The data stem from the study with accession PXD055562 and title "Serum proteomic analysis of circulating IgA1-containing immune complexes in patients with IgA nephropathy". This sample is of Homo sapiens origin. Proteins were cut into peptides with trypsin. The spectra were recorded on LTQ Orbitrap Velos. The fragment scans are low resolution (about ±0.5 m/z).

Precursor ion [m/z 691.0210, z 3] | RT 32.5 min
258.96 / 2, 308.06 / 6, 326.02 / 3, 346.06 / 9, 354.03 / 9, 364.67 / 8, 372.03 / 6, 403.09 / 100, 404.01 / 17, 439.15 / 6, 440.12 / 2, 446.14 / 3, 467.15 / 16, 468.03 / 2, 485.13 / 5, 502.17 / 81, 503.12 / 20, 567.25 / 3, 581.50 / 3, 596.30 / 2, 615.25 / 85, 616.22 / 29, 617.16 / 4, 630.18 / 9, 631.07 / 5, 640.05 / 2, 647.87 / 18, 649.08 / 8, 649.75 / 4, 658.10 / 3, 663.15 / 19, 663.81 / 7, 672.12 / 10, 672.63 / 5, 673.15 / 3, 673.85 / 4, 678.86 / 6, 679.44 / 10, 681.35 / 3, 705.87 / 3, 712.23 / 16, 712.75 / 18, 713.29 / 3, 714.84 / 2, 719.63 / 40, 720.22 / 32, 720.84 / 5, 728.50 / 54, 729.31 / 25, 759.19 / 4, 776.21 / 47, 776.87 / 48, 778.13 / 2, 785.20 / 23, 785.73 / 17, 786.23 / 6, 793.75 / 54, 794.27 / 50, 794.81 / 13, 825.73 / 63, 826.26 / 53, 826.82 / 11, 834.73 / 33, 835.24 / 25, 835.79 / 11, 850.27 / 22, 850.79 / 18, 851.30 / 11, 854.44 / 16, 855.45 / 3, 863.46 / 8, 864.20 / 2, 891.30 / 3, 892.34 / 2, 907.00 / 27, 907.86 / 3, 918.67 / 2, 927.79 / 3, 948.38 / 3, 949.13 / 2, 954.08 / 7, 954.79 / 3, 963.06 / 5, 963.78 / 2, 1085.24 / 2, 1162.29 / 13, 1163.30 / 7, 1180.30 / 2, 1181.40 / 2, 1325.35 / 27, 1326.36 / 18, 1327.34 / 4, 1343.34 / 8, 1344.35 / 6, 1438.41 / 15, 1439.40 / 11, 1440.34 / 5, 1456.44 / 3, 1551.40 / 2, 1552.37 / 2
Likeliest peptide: EEIIYECDKGYILVGQAK [0.99]
Calculated mass: 2070.0343 Da; Intensity explained: 63%; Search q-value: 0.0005; Source protein: C4b-binding protein alpha chain (C4BPA, P04003); Residues: 448-465
Peak annotations: 346.06 -> y_3+ | 403.09 -> y_4+ | 502.17 -> y_5+ | 615.25 -> y_6+ | 728.50 -> y_7+ | 364.67 -> y_7++ | 891.30 -> y_8+ | 948.38 -> y_9+ | 596.30 -> y_11++ | 647.87 -> y_12++ | 712.75 -> y_13++ | 793.75 -> y_14++ | 850.27 -> y_15++ | 907.00 -> y_16++ | 258.96 -> b_2+ | 372.03 -> b_3+ | 1180.30 -> b_10+ | 1343.34 -> b_11+ | 672.12 -> b_11++ | 1456.44 -> b_12+ | 785.73 -> b_13++ | 834.73 -> b_14++ | 863.46 -> b_15++ | 354.03 -> b_3-H2O+ | 467.15 -> b_4-H2O+ | 630.18 -> b_5-H2O+ | 759.19 -> b_6-H2O+ | 1162.29 -> b_10-H2O+ | 663.15 -> b_11-H2O++ | 719.63 -> b_12-H2O++ | 776.21 -> b_13-H2O++ | 825.73 -> b_14-H2O++ | 854.44 -> b_15-H2O++ | 404.01 -> y_4+ isotope | 468.03 -> b_4-H2O+ isotope | 503.12 -> y_5+ isotope | 616.22 -> y_6+ isotope | 631.07 -> b_5-H2O+ isotope | 729.31 -> y_7+ isotope | 1163.30 -> b_10-H2O+ isotope | 1344.35 -> b_11+ isotope